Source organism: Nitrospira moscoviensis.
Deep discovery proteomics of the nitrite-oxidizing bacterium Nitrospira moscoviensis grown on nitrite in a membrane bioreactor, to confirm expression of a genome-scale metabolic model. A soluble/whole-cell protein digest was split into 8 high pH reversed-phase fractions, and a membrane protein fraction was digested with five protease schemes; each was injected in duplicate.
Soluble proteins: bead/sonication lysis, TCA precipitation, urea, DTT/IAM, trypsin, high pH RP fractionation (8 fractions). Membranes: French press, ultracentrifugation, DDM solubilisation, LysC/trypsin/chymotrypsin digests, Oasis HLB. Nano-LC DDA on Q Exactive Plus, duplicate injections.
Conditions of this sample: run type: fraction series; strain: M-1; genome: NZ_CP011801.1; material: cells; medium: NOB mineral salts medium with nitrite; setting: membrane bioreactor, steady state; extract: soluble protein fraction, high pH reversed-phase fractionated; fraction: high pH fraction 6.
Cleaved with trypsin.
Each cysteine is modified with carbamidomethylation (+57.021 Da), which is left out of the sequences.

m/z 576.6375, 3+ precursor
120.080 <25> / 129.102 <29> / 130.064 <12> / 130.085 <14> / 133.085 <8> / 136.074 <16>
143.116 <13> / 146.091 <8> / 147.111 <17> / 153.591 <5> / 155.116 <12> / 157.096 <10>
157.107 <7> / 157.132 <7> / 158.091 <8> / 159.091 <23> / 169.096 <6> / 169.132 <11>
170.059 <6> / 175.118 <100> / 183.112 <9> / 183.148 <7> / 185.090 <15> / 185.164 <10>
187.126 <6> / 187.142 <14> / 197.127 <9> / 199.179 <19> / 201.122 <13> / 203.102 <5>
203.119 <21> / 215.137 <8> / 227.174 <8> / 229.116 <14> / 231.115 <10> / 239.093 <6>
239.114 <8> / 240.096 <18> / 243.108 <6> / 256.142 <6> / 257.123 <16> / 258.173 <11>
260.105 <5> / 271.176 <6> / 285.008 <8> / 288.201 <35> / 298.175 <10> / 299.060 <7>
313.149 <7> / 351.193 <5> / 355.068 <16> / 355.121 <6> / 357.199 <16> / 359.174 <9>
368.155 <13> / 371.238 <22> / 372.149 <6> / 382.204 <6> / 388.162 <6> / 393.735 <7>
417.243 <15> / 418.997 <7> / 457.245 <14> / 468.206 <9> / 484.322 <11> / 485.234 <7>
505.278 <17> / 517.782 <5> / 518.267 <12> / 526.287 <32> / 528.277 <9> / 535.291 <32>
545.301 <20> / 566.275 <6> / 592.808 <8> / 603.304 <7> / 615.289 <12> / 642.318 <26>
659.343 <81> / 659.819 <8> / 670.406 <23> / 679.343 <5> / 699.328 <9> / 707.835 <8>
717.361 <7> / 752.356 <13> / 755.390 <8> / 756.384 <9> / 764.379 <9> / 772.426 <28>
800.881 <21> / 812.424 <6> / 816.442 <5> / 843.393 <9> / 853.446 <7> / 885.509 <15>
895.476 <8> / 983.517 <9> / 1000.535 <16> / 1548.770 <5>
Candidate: VMQQQIDLLNQELR
Confidence in the match: 99%
Modified residues: none; Calculated monoisotopic mass: 1726.9036 Da; Precursor error: -7.5 ppm; Matched intensity: 34%; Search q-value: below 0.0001; Protein match: Lipoprotein (NITMOv2_3711, A0A0K2GGL1); Order taken from the database: V1-M2
Fragment annotation: 175.12: y1, 659.34: y5, 288.20: y2, 772.43: y6, 642.32: y5-NH3, 203.12: a2, 545.30: y4, 1000.54: y8, 417.24: y3, 885.51: y7, 615.29: b5, 231.12: b2, 359.17: b3, 843.39: b7, 528.28: y4-NH3, 983.52: y8-NH3, 158.09: y1-NH3, 157.11: y1-H2O, 485.23: int(QQID), 388.16: int(MQQ), 372.15: int(NQE), 271.18: y2-NH3